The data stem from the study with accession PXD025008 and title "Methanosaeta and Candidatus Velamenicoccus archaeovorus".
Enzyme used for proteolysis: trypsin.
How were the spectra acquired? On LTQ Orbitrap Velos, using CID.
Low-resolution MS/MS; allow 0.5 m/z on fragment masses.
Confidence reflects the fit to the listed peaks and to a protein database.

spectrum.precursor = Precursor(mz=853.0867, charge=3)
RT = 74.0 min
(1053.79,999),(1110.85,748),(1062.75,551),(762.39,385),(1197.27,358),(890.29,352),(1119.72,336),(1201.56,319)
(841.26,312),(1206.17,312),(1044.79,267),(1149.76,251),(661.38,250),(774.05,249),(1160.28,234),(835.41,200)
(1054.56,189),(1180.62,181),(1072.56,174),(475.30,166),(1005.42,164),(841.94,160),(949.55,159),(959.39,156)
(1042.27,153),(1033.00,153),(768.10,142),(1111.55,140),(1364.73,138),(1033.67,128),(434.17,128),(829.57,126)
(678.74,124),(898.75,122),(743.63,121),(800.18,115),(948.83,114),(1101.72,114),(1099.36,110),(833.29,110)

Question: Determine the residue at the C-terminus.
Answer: That is lysine (K).

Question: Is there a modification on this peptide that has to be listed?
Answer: No, none to report.

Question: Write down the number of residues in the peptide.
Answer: 23 residues long.

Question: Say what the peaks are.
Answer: y4 at 475.30 | y5 +W at 661.38 | y6 +T at 762.39 | y7 +A at 833.29 | y8 +G at 890.29 | y9 +D at 1005.42 | y12²⁺ +YST at 678.74 | y13²⁺ +E at 743.63 | y14²⁺ +L at 800.18 | y19²⁺ at 1062.75 | y20²⁺ +N at 1119.72 | b4 at 434.17 | b9 at 959.39 | b10 +L at 1072.56 | b11 +E at 1201.56 | b12 +Y at 1364.73 | b17²⁺ at 898.75 | b18²⁺ +T at 948.83 | b19²⁺ +W at 1042.27 | b20²⁺ +N at 1099.36 | b21²⁺ +T at 1149.76 | b22²⁺ +I at 1206.17 | y21-H2O²⁺ at 1160.28 | b14-H2O²⁺ at 768.10 | b19-H2O²⁺ at 1033.00 | b22-H2O²⁺ at 1197.27

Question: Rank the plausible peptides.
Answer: GYVNPDSLLLEYSTDGATWNTIK (high)

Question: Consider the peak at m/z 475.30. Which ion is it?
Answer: The ion y4 accounts for m/z 475.30: the last 4 residues (NTIK), charge 1+.

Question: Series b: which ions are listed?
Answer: b4, b9, b10, b11, b12, b17, b18, b19, b20, b21 and b22.

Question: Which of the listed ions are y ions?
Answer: y4, y5, y6, y7, y8, y9, y12, y13, y14, y19 and y20.

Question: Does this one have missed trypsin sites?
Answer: The peptide contains none.